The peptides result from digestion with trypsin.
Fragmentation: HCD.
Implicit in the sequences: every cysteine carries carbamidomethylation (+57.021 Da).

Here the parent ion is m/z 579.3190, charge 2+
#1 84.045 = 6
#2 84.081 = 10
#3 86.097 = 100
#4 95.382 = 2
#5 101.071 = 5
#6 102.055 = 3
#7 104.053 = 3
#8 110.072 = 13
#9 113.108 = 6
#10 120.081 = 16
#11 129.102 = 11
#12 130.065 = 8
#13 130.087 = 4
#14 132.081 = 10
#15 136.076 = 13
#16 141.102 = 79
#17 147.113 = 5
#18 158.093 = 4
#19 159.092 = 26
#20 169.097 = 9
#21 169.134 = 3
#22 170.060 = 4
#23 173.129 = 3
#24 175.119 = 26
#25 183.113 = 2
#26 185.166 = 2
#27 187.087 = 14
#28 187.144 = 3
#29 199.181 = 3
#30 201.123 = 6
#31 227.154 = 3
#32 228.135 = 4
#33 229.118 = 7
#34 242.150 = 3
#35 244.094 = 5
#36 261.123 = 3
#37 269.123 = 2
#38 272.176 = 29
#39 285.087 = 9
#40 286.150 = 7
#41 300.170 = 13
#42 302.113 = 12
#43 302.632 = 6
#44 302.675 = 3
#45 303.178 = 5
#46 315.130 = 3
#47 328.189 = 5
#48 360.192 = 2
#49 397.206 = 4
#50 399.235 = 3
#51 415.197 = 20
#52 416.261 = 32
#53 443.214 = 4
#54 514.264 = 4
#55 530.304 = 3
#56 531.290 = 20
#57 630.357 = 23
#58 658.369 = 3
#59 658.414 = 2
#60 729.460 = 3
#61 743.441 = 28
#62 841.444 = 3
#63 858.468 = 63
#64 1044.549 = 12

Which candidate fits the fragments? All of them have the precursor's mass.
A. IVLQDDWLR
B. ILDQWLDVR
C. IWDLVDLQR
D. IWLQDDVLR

C, which is IWDLVDLQR. Looking at matched b and y ions, we get 2 for A, 2 for B, 10 for C and 4 for D.

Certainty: high
Ions assigned: 175.119 [y1]; 303.178 [y2]; 416.261 [y3]; 531.290 [y4]; 630.357 [y5]; 743.441 [y6]; 858.468 [y7]; 1044.549 [y8]; 300.170 [b2]; 415.197 [b3]; 158.093 [y1-17]; 286.150 [y2-17]; 399.235 [y3-17]; 514.264 [y4-17]; 841.444 [y7-17]; 272.176 [a2]; 201.123 [DL-28 internal]; 229.118 [DL internal]; 242.150 [LQ internal]; 302.113 [WD internal]; 328.189 [DLV internal]; 443.214 [DLVD internal]; 84.045 [Imm-Q-17]; 86.097 [Imm-L/I]; 101.071 [Imm-Q]; 159.092 [Imm-W]